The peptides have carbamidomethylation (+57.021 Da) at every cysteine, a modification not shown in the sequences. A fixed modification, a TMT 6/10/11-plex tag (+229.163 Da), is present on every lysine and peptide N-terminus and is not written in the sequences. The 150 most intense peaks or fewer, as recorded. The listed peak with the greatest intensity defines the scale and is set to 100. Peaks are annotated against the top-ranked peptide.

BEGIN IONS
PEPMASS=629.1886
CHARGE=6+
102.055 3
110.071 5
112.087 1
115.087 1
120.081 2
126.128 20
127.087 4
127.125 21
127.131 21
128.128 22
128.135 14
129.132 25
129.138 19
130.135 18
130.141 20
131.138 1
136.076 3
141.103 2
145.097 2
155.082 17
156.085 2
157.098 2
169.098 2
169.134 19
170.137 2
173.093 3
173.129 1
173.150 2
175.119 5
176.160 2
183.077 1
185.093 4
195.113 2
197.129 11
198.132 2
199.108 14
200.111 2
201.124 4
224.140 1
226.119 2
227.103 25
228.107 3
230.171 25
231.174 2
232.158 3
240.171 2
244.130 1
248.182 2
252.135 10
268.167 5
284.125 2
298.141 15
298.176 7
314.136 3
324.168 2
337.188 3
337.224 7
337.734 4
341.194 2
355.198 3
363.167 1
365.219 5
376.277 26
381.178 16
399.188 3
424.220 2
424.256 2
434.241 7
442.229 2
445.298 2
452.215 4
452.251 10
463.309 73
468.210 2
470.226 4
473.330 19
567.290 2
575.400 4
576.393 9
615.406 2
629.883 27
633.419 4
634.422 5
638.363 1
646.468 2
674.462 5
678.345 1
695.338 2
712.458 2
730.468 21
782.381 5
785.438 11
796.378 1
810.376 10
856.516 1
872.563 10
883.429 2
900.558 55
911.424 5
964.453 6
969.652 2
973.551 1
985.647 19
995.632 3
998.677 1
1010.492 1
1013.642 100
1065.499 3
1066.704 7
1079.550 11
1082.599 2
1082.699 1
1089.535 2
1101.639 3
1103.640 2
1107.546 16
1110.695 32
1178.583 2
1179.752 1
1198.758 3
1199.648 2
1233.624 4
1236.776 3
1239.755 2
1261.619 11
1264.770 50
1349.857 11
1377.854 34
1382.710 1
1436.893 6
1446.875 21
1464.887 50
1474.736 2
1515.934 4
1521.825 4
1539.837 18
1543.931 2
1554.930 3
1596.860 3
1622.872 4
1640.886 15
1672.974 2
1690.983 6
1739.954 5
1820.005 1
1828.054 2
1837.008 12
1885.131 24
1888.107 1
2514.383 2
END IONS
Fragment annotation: y1 at 376.277; y2 at 463.309; y2^2 at 232.158; y3 at 576.393; y4 at 633.419; y5 at 730.468; y8 at 973.551; y10 at 1199.648; y13 at 1539.837; y14 at 1640.886; y15 at 1739.954; y16 at 1837.008; b2 at 674.462; b2^2 at 337.734; b4 at 900.558; b5 at 1013.642; b6 at 1110.695; b8 at 1264.770; b9 at 1377.854; b10 at 1464.887; b12 at 1690.983; y2-H2O at 445.298; y4-H2O at 615.406; y5-H2O at 712.458; y13-H2O at 1521.825; y14-H2O at 1622.872; b5-H2O at 995.632; b10-H2O at 1446.875; b11-H2O at 1543.931; b12-H2O at 1672.974; a2 at 646.468; a4 at 872.563; a5 at 985.647; a6 at 1082.699; a8 at 1236.776; a9 at 1349.857; a10 at 1436.893; int. PG-CO at 127.087; int. AP-CO at 141.103; int. AT-CO at 145.097; int. PG at 155.082; int. SP-CO at 157.098; int. AP at 169.098; int. PV-CO at 169.134; int. AT at 173.093; int. LS-CO at 173.129; int. SP at 185.093; int. PP at 195.113; int. PV at 197.129; int. TP at 199.108; int. LS at 201.124; int. ATA-H2O at 226.119; int. PE at 227.103; int. ATA at 244.130; int. PPG at 252.135; int. PGL at 268.167; int. PEG at 284.125; int. PEA at 298.141; int. LSP at 298.176; int. SPE at 314.136; int. PSR at 341.194; int. PGLS at 355.198; int. LPPG at 365.219; int. PEAT at 399.188; int. PPGLS at 452.251; int. PEATA at 470.226; int. PSRPE at 567.290; int. PVTPSR at 638.363; imm. E at 102.055; imm. R-NH3 at 112.087; intact tag at 230.171; reporter ion at 126.128; reporter ion at 127.125; reporter ion at 127.131; reporter ion at 128.128; reporter ion at 128.135; reporter ion at 129.132; reporter ion at 129.138; reporter ion at 130.135; reporter ion at 130.141; reporter ion at 131.138; int. PG iso1 at 156.085; int. PV-CO iso1 at 170.137; int. PV iso1 at 198.132; int. TP iso1 at 200.111; int. PE iso1 at 228.107; intact tag iso1 at 231.174
Candidates: {"SKPELPPGLSPEATAPVTPSRPEGGEPGLSK": "high"}
Modified residues: only the fixed ones; Chemical formula: C159[13C]12H280N39[15N]3O52; Calculated monoisotopic mass: 3769.0870 Da; Error: +0.2 ppm; Intensity explained: 78%; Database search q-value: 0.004; Protein's organism: Homo sapiens; Neutral mass: 3769.088 Da; Order not fixed by the main ion series: S1-K2, P3-E4, P7-G8, P11-E12, A13-A15, P19-R21, P22-E23, G24-E26

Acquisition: The sample analysed here came from Homo sapiens. Experimental condition: strain: iPSC line with NKX2-1 GFP and SFTPC tdTomato reporters; material: iPSC-derived alveolar epithelial type 2 cells; genotype: doxycycline-inducible KRAS G12D in AAVS1; extract: whole proteome; tmt mix: doxycycline vs vehicle. The enzyme used for digestion was trypsin. MS/MS acquired on Q Exactive HF-X. The peak lists were processed by MaxQuant, which moves fragments of known charge to their 1+ m/z.